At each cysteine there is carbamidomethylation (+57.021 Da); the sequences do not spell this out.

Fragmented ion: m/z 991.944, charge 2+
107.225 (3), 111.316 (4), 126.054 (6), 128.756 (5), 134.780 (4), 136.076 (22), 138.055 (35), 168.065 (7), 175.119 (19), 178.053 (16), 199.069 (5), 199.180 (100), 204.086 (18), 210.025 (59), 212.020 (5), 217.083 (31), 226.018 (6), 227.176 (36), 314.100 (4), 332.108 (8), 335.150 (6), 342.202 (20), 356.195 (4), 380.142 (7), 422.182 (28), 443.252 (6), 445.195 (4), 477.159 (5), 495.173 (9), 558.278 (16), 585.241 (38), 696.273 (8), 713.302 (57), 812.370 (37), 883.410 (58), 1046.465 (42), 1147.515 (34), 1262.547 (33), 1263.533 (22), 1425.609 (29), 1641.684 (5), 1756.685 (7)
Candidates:
1. IIDTDYDTYAVQYSCR, confident
Modified residues: only the fixed ones; Formula: C86H127N21O31S; Source protein: Retinol binding protein 4 (RBP4, M5AXY1); Residues: 124-139; Observed mass: 1981.873 Da; Cleavage: one end was not made by the enzyme; Residues whose order the peaks leave open: none
Peak annotations:
- 175.119: y1
- 335.150: y2
- 422.182: y3
- 585.241: y4
- 713.302: y5
- 812.370: y6
- 883.410: y7
- 1046.465: y8
- 1147.515: y9
- 1262.547: y10
- 1425.609: y11
- 1641.684: y13
- 227.176: b2
- 342.202: b3
- 443.252: b4
- 558.278: b5
- 696.273: y5-17
- 199.180: a2
- 199.069: int. DT-18
- 217.083: int. DT
- 314.100: int. DTD-18
- 332.108: int. DTD
- 380.142: int. TDY
- 445.195: int. IDTD
- 495.173: int. DTDY
- 136.076: immonium Y

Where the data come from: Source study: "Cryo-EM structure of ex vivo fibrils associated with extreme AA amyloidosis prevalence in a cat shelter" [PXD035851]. Organism of origin: Felis catus. Sample conditions: strain: domestic short hair; material: kidney; health: AA amyloidosis with renal failure; setting: animal shelter. Proteins were subjected to digestion with trypsin. Fragmentation was carried out by HCD, with Q Exactive as the instrument.